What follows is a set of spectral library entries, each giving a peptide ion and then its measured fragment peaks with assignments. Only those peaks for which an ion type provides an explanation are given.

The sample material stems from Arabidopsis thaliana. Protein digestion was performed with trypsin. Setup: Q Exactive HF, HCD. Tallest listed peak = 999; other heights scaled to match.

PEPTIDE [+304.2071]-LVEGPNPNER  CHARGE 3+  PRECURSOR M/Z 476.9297
102.055=999 (immonium E),
112.087=235 (immonium R-17),
158.093=290 (y1-17),
175.119=761 (y1),
304.161=700 (y2),
305.214=763 (cleaved tag),
390.304=262 (a1),
418.298=874 (b1),
515.258=902 (y4),
517.367=502 (b2),
629.300=222 (y5),
703.431=215 (b4)
Probability: 0.99